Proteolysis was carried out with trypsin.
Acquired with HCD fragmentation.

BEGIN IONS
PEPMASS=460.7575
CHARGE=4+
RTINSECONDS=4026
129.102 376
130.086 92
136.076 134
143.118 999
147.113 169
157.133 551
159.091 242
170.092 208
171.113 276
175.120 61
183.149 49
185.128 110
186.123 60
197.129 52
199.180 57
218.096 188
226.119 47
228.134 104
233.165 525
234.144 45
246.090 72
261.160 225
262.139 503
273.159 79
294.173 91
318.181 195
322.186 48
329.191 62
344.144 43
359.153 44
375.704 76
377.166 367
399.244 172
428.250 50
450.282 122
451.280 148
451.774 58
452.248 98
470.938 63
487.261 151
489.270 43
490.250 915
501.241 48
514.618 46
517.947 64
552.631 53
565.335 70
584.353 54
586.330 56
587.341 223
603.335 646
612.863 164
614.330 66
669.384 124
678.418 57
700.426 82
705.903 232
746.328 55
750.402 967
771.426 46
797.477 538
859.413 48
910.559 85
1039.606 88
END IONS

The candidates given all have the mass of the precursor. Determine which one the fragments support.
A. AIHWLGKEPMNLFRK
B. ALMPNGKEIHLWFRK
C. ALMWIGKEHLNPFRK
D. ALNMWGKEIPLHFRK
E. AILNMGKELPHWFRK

Result: D, ALNMWGKEIPLHFRK. How many b and y ions match? 5 for A, 4 for B, 4 for C, 18 for D and 4 for E.

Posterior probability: 0.99
Peak assignments: 129.102 y(1)-H2O, 130.086 y(1)-NH3, 147.113 y(1), 157.133 a(2), 159.091 imm W, 185.128 b(2), 234.144 y(5)+++, 294.173 y(4)++, 399.244 y(6)++, 428.250 GKEI internal, 450.282 y(3), 470.938 y(11)+++, 514.618 y(12)+++, 552.631 y(13)+++, 584.353 y(9)++, 587.341 y(4), 612.863 y(10)++, 700.426 y(5), 705.903 y(11)++, 771.426 y(12)++, 797.477 y(6), 910.559 y(7), 1039.606 y(8)